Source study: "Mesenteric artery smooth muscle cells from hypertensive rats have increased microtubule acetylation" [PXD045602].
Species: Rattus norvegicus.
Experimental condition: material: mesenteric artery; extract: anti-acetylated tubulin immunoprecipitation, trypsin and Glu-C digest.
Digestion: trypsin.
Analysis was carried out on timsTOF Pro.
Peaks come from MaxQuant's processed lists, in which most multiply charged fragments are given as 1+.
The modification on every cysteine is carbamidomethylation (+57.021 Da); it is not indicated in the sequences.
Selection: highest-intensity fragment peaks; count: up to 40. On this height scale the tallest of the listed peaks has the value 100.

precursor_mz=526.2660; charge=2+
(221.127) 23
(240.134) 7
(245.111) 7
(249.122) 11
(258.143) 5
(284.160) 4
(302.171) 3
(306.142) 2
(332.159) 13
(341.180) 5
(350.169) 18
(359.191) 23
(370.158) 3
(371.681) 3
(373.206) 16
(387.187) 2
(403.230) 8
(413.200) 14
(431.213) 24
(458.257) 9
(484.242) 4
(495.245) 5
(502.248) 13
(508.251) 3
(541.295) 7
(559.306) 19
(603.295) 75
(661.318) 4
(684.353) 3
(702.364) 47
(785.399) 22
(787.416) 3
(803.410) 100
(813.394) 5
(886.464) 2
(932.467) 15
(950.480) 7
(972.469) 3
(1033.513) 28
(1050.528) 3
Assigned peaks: 245.11 is y2+, 373.21 is y3+, 502.25 is y4+, 603.30 is y5+, 702.36 is y6+, 803.41 is y7+, 950.48 is y8+, 249.12 is b2+, 350.17 is b3+, 484.24 is y4-H2O+, 684.35 is y6-H2O+, 785.40 is y7-H2O+, 932.47 is y8-H2O+, 332.16 is b3-H2O+, 661.32 is b6-H2O+, 886.46 is b8-H2O+, 221.13 is a2+, 240.13 is int(EK-H2O), 258.14 is int(EK), 284.16 is int(TVT-H2O), 302.17 is int(TVT), 341.18 is int(TEK-H2O), 359.19 is int(TEK), 431.21 is int(TVTE), 458.26 is int(VTEK)
Plausible peptides:
#1 TFTVTEKPE (prob. 99%)
Chemical formula: C47H74N10O17; Monoisotopic mass: 1050.5233 Da; Intensity explained: 81%; Cleavages seen: 7 of 8; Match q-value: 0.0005; Specificity: one end was not made by the enzyme; Residues whose order the peaks leave open: P8-E9